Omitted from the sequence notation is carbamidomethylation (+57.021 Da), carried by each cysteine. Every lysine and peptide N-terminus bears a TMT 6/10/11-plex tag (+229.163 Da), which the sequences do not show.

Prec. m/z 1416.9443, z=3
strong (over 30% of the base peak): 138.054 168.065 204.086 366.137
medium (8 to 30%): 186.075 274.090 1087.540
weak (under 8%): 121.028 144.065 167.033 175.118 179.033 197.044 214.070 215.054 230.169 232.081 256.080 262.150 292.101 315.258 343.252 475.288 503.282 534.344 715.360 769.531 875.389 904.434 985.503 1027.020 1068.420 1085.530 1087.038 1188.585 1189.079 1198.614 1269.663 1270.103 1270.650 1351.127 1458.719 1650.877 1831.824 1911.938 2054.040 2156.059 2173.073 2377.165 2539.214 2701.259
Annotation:
- 138.054: HexNAc fragment oxonium
- 144.065: HexNAc fragment oxonium
- 168.065: HexNAc-2H2O oxonium
- 175.118: y1
- 186.075: HexNAc-H2O oxonium
- 204.086: HexNAc oxonium
- 230.169: intact tag
- 262.150: y2
- 274.090: NeuAc-H2O oxonium
- 292.101: NeuAc oxonium
- 315.258: a1
- 343.252: b1
- 366.137: HexHexNAc oxonium
- 475.288: a2
- 503.282: b2
- 715.360: b4
- 875.389: b5
- 985.503: Y0 2+
- 1085.530: b7
- 1087.038: Y1 2+
- 1087.540: Y1 2+ isotope
- 1188.585: Y2 2+
- 1189.079: Y2 2+ isotope
- 1198.614: b8
- 2173.073: Y1
Sequence: LCPDCPLLAPLN[+2278.8092]DSR
Reliability: highly likely, 90%
Modifications: an N-glycan of composition HexNAc5Hex6NeuAc1 on N12; Elemental formula: C168[13C]4H283N28[15N]O89S2; Monoisotopic mass: 4247.8056 Da; Precursor mass error: +1.3 ppm; Explained intensity: 88%; Bonds covered: 8 of 14

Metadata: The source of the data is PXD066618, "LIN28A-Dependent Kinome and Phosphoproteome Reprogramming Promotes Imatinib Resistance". Source organism: Homo sapiens. Experimental condition: material: cells; medium: IMDM with GlutaMAX and 10% fetal bovine serum; extract: pSer/pThr phosphopeptides (Ti4+-IMAC). Digest: trypsin. Acquired on Q Exactive Plus with HCD.